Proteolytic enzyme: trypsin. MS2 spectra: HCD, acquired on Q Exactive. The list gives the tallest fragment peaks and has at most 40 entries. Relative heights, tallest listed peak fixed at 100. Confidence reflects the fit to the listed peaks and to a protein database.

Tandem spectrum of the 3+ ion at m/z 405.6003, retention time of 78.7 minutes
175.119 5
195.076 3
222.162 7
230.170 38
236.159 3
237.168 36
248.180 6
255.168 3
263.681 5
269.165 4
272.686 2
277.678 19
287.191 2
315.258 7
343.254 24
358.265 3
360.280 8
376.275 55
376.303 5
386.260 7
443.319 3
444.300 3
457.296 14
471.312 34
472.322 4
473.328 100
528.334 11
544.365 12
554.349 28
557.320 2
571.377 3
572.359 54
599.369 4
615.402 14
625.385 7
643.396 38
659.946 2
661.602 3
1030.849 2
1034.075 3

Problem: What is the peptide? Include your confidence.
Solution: (tmt)-LQTAVPK(tmt) (firm)

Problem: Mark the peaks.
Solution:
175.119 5 ?
195.076 3 ?
222.162 7 ?
230.170 38 whole tag
236.159 3 ?
237.168 36 y(2)^2
248.180 6 ?
255.168 3 ?
263.681 5 ?
269.165 4 ?
272.686 2 ?
277.678 19 ?
287.191 2 ?
315.258 7 a(1)
343.254 24 b(1)
358.265 3 y(1)-H2O
360.280 8 ?
376.275 55 y(1)
376.303 5 ?
386.260 7 ?
443.319 3 a(2)
444.300 3 ?
457.296 14 ?
471.312 34 b(2)
472.322 4 ?
473.328 100 y(2)
528.334 11 ?
544.365 12 a(3)
554.349 28 b(3)-H2O
557.320 2 ?
571.377 3 ?
572.359 54 b(3)
599.369 4 ?
615.402 14 a(4)
625.385 7 b(4)-H2O
643.396 38 b(4)
659.946 2 ?
661.602 3 ?
1030.849 2 ?
1034.075 3 ?

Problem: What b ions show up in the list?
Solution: b1, b2, b3 and b4.

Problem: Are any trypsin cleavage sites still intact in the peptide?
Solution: It has none.

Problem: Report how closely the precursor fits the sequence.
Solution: The calculated value is m/z 405.6006, and the resulting error is -0.8 ppm.